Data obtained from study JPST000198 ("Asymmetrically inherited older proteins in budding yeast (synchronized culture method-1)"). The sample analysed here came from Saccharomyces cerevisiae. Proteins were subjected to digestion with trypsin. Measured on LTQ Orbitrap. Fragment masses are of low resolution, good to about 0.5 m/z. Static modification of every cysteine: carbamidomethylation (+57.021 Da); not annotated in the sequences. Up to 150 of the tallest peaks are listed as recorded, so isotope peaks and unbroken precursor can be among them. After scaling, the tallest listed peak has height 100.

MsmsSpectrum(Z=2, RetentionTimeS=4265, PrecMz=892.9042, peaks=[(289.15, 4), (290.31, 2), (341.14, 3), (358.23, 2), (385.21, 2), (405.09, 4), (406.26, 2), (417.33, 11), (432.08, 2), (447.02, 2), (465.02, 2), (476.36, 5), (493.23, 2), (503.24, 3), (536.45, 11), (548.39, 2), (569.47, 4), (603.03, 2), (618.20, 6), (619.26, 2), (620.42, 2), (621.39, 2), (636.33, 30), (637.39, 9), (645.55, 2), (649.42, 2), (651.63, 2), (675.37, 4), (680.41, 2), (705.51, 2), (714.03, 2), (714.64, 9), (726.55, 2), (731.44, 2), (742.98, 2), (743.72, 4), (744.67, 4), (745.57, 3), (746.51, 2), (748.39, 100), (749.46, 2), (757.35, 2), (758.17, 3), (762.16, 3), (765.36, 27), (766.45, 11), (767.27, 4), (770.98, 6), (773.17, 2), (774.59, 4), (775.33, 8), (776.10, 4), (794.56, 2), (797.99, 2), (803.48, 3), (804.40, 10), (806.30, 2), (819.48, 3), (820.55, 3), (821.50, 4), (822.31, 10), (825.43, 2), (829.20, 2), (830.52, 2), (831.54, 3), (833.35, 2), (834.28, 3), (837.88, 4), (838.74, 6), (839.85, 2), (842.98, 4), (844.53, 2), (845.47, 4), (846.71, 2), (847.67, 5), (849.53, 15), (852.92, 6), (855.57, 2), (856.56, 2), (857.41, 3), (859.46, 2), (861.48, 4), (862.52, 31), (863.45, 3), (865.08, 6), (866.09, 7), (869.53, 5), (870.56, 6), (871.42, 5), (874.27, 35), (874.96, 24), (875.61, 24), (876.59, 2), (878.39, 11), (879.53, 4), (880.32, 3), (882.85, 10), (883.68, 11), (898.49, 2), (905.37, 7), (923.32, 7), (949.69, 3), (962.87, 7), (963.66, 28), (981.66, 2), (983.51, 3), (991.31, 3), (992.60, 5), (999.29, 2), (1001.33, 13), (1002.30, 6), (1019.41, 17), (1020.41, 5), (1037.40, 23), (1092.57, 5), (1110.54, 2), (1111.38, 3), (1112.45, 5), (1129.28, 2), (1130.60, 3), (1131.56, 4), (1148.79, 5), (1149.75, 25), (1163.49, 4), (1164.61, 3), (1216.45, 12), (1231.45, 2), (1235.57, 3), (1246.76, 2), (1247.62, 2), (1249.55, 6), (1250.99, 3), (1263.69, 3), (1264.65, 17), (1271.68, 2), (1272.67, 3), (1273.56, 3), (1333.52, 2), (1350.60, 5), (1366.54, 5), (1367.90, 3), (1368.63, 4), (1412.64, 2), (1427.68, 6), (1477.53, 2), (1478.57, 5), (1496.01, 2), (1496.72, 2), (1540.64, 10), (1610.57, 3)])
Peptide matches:
- EDIYDGETNPDLQNR[+6.0201]	almost certain, 99%
Modified residues: a heavy SILAC label on R15
Formula: C67[13C]6H111N21O31
Calculated monoisotopic mass: 1783.7956 Da
Mass error: -1.0 ppm
Share of listed intensity explained: 42%
Backbone bonds with an ion: 9 of 14
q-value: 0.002
Protein match: Altered inheritance of mitochondria protein 9, mitochondrial (AIM9, P40053)
Peak assignments:
536.45 → y4+
748.39 → y6+
862.52 → y7+
963.66 → y8+
1092.57 → y9+
1149.75 → y10+
1264.65 → y11+
1427.68 → y12+
714.64 → y12++
1540.64 → y13+
358.23 → b3+
636.33 → b5+
822.31 → b7+
923.32 → b8+
1037.40 → b9+
1249.55 → b11+
731.44 → y6-NH3+
845.47 → y7-NH3+
1131.56 → y10-H2O+
503.24 → b4-H2O+
675.37 → b6-H2O+
804.40 → b7-H2O+
905.37 → b8-H2O+
1019.41 → b9-H2O+
493.23 → a4+
883.68 → precursor-H2O++
637.39 → b5+ 13C
749.46 → y6+ 13C
863.45 → y7+ 13C